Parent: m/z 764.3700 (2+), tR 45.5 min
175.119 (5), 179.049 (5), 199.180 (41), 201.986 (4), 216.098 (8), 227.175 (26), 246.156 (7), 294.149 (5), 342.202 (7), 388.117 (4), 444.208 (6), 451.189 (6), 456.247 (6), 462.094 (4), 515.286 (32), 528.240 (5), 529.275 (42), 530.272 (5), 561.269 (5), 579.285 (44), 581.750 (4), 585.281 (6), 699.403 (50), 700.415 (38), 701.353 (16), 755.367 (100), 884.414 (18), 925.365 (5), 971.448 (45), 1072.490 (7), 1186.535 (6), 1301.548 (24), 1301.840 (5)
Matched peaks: {"y1+": 175.119, "y2+": 246.156, "y5+": 529.275, "y7+": 755.367, "y8+": 884.414, "y9+": 971.448, "y10+": 1072.490, "y11+": 1186.535, "y12+": 1301.548, "b2+": 227.175, "b3+": 342.202, "b4+": 456.247, "y10-NH3++": 528.240, "a2+": 199.180, "int NT": 216.098, "int LDNT": 444.208}
Leading candidate: ILDNTSEPQ(deam)PGEAR (confidence 99%)
PTMs: deamidation on Q9
Elemental formula: C63H102N18O26
Precursor mass error: +2.7 ppm
Explained intensity: 60%
Bonds covered: 9 of 13
Protein's organism: Homo sapiens

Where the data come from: This one is from Homo sapiens. Recorded for this sample: material: cord blood-derived erythroid cells; fraction: SCX fraction 1; method: Q Exactive, label-free. enzyme=trypsin. Acquired with HCD fragmentation.